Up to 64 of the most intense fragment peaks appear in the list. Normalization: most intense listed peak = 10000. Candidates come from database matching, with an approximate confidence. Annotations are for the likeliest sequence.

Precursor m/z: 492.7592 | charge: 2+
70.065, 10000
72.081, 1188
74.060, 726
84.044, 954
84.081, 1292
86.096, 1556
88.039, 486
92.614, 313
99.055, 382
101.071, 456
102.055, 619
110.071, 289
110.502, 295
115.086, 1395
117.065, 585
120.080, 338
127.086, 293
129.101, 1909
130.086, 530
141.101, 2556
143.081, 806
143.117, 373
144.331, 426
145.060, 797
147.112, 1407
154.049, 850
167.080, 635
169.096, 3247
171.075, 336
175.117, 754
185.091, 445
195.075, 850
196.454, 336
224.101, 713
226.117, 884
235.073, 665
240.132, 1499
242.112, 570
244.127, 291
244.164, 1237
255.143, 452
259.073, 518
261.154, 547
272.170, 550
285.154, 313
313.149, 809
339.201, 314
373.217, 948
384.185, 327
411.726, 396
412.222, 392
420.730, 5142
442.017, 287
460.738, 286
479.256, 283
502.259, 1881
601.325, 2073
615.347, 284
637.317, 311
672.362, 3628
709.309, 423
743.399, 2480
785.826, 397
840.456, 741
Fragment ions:
* 175.12 = y1
* 272.17 = y2
* 373.22 = y3
* 502.26 = y4
* 601.33 = y5
* 672.36 = y6
* 743.40 = y7
* 840.46 = y8
* 420.73 = y8++
* 145.06 = b2
* 242.11 = b3
* 313.15 = b4
* 384.19 = b5
* 255.14 = y2-NH3
* 411.73 = y8-H2O++
* 224.10 = b3-H2O
* 117.07 = a2
* 285.15 = a4
* 115.09 = internal AA-CO
* 141.10 = internal PA-CO
* 143.08 = internal AA
* 167.08 = internal SP-H2O
* 169.10 = internal PA
* 185.09 = internal SP
* 240.13 = internal PAA
* 339.20 = internal PAAV
* 70.07 = P immonium
* 72.08 = V immonium
* 74.06 = T immonium
* 84.04 = E-H2O immonium
* 102.06 = E immonium
Peptide call: GSPAAVETPR, very strong
Mods: none | Chemical formula: C41H69N13O15 | Calculated mass: 983.5036 Da | Precursor error: +0.2 ppm | Cleavages seen: 8 of 9 | Protein: Nuclear pore complex protein Nup98-Nup96 (NUP98, A0A671V005) | Location: 1082-1091 | Measured neutral mass: 983.504 Da | Residues the ladder does not order: G1-S2

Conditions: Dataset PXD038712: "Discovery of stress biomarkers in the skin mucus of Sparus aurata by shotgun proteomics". The sample material stems from Sparus aurata. Sample details: material: skin mucus; treatment: hypoxia. Proteolysis was carried out with trypsin. MS instrument: Q Exactive.